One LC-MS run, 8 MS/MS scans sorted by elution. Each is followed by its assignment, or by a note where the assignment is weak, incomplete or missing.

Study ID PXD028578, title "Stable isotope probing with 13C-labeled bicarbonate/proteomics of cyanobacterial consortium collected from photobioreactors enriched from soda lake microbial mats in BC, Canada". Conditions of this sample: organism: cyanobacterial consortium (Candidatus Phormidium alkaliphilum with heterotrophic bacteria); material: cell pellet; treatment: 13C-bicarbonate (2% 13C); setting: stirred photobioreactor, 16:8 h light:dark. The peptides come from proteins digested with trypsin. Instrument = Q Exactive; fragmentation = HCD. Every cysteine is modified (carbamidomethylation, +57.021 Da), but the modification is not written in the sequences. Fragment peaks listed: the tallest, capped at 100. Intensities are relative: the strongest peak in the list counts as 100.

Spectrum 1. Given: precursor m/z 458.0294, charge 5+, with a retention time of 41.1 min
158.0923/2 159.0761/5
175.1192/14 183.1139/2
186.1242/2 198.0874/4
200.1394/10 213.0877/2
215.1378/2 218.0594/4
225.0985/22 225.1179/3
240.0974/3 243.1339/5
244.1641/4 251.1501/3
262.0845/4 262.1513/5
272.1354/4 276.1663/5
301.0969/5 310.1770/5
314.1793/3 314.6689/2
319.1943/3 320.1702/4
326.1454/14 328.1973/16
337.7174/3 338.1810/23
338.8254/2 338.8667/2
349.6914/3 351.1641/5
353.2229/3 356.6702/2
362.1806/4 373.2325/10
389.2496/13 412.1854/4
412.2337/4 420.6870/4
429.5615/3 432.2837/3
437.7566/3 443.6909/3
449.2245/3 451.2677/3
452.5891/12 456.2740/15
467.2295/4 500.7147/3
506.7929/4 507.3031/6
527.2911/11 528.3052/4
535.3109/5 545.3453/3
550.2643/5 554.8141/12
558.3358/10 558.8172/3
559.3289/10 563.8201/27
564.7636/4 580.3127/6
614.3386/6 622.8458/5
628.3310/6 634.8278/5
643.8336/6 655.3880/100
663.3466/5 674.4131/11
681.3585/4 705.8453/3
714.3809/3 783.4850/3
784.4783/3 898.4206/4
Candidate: ISHLETCGTCGGTGAKPGTRPK isolated at M+1 (confident)
Bonds covered: 14 of 21; Precursor neutral mass: 2285.111 Da (M+1 peak)
Matched peaks: y6 at 655.3880; y12++ at 563.8201; b3 at 338.1810; int. SH at 225.0985; y6++ at 328.1973; y9++ at 456.2740; y12-H2O++ at 554.8141; int. AK at 200.1394; y5 at 558.3358; y13++ at 643.8336; b5 at 580.3127; b6-H2O at 663.3466; y13-H2O++ at 634.8278; int. GT at 159.0761; y11++ at 535.3109; int. LE at 243.1339; int. CG at 218.0594; y10++ at 506.7929; b8 at 898.4206; int. TC at 262.0845; b6 at 681.3585; b7-H2O++ at 412.1854; y2 at 244.1641; b3-H2O at 320.1702; int. PGTR at 412.2337; b4 at 451.2677; y7 at 783.4850; int. HL at 251.1501; y13+++ at 429.5615; y6-H2O++ at 319.1943; int. LE-CO at 215.1378; b2-H2O at 183.1139

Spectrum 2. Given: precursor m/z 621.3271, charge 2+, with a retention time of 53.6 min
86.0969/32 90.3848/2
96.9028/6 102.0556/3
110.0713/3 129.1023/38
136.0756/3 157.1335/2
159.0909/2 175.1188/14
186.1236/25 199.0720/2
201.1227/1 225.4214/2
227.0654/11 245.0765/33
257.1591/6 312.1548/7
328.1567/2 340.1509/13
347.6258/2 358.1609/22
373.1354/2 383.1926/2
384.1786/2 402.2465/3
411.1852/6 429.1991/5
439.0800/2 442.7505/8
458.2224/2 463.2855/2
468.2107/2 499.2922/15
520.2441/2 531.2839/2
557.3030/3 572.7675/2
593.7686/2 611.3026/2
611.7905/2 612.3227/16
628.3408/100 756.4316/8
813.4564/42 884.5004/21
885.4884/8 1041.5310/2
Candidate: unidentified
Precursor neutral mass: 1240.640 Da

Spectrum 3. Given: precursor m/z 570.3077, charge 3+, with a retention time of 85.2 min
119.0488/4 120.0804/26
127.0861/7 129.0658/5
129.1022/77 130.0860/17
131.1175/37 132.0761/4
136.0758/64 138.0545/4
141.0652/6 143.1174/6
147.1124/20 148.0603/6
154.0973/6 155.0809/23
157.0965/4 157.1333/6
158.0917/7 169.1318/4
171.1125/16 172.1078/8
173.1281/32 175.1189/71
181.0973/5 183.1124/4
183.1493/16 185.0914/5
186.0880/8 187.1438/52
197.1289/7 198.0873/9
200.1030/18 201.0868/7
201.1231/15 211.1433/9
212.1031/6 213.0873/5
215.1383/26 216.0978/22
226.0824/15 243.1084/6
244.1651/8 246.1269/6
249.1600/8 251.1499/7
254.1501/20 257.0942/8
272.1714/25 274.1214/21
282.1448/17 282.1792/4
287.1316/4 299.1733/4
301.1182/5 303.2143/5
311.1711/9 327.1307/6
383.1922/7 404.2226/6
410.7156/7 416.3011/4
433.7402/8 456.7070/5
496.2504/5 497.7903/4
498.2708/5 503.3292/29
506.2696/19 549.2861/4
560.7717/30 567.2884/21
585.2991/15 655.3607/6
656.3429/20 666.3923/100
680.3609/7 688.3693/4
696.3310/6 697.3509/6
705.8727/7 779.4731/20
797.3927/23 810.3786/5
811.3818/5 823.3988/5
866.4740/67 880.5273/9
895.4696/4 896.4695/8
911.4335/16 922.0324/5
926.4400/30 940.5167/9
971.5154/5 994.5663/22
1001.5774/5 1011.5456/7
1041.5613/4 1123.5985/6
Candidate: QAVTNAENTIYSIKR isolated at M+1 (confident)
Bonds covered: 11 of 14; Precursor neutral mass: 1707.901 Da (M+1 peak)
Matched peaks: y5 at 666.3923; y1 at 175.1189; Y immonium at 136.0758; y4 at 503.3292; y8 at 994.5663; b6-H2O at 567.2884; y6 at 779.4731; b2 at 200.1030; b3-NH3 at 282.1448; b6 at 585.2991; y7 at 880.5273; a2 at 172.1078; b4-NH3 at 383.1922; y1-NH3 at 158.0917; b7-H2O at 696.3310; y9 at 1123.5985; y2 at 303.2143; b8-H2O isotope at 811.3818; b8-H2O at 810.3786; b5-H2O at 496.2504; y8++ at 497.7903; b3 at 299.1733; y3 at 416.3011

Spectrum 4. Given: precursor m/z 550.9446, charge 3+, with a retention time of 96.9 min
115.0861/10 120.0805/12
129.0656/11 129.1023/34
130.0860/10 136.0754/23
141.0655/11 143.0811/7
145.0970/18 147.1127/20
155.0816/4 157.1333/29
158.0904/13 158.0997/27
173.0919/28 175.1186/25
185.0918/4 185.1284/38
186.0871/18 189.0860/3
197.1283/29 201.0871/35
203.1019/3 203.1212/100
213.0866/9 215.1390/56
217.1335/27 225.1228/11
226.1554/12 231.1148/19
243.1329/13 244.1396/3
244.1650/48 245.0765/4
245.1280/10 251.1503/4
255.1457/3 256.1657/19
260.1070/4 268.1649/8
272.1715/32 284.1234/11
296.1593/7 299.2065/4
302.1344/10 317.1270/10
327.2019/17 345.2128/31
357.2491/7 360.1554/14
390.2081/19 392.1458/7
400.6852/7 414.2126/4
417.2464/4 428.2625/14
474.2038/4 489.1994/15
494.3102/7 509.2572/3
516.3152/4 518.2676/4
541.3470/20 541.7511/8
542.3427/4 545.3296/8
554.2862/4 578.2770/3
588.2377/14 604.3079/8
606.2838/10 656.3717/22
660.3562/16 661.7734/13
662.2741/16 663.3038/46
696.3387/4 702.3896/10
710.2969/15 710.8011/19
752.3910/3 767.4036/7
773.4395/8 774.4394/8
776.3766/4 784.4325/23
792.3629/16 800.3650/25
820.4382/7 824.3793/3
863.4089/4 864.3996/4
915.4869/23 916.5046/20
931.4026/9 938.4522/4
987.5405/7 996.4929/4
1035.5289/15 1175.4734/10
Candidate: ELAETAGGTYYHLPK isolated at M+1 (confident)
Bonds covered: 8 of 14; Precursor neutral mass: 1649.812 Da (M+1 peak)
Matched peaks: a2 at 215.1390; y2 at 244.1650; y1-H2O at 129.1023; Y immonium at 136.0754; y1 at 147.1127; y9 at 1035.5289; b2 at 243.1329; y2-H2O at 226.1554; b2-H2O at 225.1228; y1-NH3 at 130.0860; y11++ at 604.3079; y6 at 820.4382; y4 at 494.3102; b3-H2O at 296.1593; y3 at 357.2491; y9++ at 518.2676; y9-H2O++ at 509.2572

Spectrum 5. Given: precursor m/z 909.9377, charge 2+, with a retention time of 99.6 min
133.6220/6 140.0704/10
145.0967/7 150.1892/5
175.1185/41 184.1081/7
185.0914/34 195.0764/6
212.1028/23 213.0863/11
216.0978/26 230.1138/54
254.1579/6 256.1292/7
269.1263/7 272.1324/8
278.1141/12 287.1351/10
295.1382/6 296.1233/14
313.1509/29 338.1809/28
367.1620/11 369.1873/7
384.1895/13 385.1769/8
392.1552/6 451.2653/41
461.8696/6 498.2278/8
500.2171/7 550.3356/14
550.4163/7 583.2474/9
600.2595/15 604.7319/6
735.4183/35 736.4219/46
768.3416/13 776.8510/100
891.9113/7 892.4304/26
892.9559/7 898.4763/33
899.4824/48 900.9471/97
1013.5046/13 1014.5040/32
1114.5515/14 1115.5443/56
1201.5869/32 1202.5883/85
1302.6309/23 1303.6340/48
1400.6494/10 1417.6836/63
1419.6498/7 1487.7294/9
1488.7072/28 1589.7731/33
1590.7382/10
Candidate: QTTANTSTDYGQVLYR isolated at M+1 (confident)
Bonds covered: 12 of 15; Precursor neutral mass: 1817.861 Da (M+1 peak)
Matched peaks: y10 isotope at 1202.5883; b2 at 230.1138; y11 isotope at 1303.6340; y7 isotope at 899.4824; y6 isotope at 736.4219; y1 at 175.1185; y3 at 451.2653; y6 at 735.4183; y7 at 898.4763; y10 at 1201.5869; y8 isotope at 1014.5040; b3-H2O at 313.1509; y2 at 338.1809; y11 at 1302.6309; b2-H2O at 212.1028; b6-NH3 at 600.2595; y4 at 550.3356; y9 at 1114.5515; y8 at 1013.5046; b4-H2O at 384.1895; b2-NH3 at 213.0863; int. TAN at 287.1351; y13 at 1487.7294; b4-NH3 at 385.1769; b5-H2O at 498.2278; int. TAN-H2O at 269.1263

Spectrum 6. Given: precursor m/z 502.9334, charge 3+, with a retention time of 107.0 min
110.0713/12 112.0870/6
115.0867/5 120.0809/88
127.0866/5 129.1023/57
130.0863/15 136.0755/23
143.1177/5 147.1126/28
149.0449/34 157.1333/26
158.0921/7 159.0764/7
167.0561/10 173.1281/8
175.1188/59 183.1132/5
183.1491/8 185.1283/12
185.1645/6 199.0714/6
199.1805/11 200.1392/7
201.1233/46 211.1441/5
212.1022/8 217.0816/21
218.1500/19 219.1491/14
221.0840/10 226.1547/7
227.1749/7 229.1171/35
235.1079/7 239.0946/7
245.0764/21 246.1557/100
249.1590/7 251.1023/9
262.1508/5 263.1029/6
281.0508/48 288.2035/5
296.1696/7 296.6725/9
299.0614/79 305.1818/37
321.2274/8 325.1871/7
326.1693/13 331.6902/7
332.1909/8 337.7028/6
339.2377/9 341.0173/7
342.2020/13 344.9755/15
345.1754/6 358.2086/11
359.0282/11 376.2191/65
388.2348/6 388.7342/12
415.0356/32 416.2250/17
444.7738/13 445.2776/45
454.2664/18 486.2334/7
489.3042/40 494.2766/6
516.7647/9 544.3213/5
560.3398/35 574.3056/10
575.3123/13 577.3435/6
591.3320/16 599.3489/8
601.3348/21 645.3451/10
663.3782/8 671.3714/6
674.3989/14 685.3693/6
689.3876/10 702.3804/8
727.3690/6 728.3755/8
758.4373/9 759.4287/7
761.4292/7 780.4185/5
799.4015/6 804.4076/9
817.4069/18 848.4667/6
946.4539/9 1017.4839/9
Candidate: KPLDFTDEAIASAK isolated at M+1 (confident)
Bonds covered: 12 of 13; Precursor neutral mass: 1505.778 Da (M+1 peak)
Matched peaks: F immonium at 120.0809; y4 at 376.2191; y1-H2O at 129.1023; y2-NH3 at 201.1233; y5 at 489.3042; y3 at 305.1818; y6 at 560.3398; y1 at 147.1126; b5 at 601.3348; y2 at 218.1500; b4 at 454.2664; b7 at 817.4069; y1-NH3 at 130.0863; int. PLD at 326.1693; y4-H2O at 358.2086; y7 at 689.3876; y8 at 804.4076; b9 at 1017.4839; b8 at 946.4539; b3 at 339.2377; b3-H2O at 321.2274; b6 at 702.3804; y2-H2O at 200.1392; b2 at 226.1547; y7-H2O at 671.3714; b7-H2O at 799.4015

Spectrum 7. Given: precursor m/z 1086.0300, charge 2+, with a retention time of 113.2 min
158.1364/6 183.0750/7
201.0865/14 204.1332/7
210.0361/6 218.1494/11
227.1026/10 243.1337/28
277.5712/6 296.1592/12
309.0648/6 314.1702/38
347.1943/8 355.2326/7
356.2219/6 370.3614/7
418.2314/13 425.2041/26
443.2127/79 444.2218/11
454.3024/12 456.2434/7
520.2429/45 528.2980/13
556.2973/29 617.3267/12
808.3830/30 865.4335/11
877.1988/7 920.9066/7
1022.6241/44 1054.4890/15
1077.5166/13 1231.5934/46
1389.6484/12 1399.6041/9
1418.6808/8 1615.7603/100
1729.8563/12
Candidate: EAIELPEGTPEKMD[+14.0157]AQAEAK (tentative) or EAIELPEGTPE[+14.0157]KMDAQAEAK (doubtful) or EAIELPEGTPEK[+14.0157]MDAQAEAK (doubtful)
Localization is not certain.
Precursor neutral mass: 2170.045 Da
Matched peaks (top candidate): y15 at 1615.7603; b4 at 443.2127; y11 at 1231.5934; b3 at 314.1702; y15++ at 808.3830; b5 at 556.2973; int. IE at 243.1337; b4-H2O at 425.2041; b2 at 201.0865; y4 at 418.2314; prec-NH3++ at 1077.5166; a5 at 528.2980; y6 at 617.3267; b3-H2O at 296.1592; y2 at 218.1494; int. PE at 227.1026; y3 at 347.1943; int. TPEK at 456.2434; b2-H2O at 183.0750

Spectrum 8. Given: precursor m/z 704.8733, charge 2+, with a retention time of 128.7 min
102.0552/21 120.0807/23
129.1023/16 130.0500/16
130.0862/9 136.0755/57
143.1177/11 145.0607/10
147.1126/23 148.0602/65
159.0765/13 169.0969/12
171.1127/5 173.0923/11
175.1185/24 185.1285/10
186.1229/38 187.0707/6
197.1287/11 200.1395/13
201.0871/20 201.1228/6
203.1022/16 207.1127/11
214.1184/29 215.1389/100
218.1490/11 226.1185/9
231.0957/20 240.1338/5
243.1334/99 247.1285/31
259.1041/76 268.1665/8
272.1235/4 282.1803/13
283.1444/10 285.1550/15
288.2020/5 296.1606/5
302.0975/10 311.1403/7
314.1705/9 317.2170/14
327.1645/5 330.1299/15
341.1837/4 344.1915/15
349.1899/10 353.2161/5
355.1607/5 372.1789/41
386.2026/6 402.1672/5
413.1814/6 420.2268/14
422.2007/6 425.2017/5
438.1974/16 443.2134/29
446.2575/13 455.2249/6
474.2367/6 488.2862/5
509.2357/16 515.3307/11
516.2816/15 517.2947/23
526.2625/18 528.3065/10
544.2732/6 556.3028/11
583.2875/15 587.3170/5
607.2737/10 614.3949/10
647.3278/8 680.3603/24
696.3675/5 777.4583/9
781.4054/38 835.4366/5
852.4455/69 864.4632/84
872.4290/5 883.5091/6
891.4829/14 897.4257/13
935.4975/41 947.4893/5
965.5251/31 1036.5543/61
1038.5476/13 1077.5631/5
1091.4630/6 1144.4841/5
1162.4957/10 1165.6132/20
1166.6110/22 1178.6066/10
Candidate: SGNLTAPALYAMAK isolated at M+1 (confident)
Bonds covered: 11 of 13; Precursor neutral mass: 1407.732 Da (M+1 peak)
Matched peaks: y8 at 864.4632; b3 at 259.1041; y10 at 1036.5543; Y immonium at 136.0755; y9 at 935.4975; y1 at 147.1126; b6-H2O at 526.2625; y1-H2O at 129.1023; int. GNL at 285.1550; int. PALYA at 516.2816; y5 at 583.2875; y4 at 420.2268; int. PAL at 282.1803; y2-H2O at 200.1395; y2 at 218.1490; y3 at 349.1899; b2 at 145.0607; y1-NH3 at 130.0862; b5-H2O at 455.2249; int. GNLT at 386.2026; b6 at 544.2732; y2-NH3 at 201.1228; y6 at 696.3675; b4-NH3 at 355.1607; int. APA at 240.1338; int. APAL at 353.2161; int. TAPA at 341.1837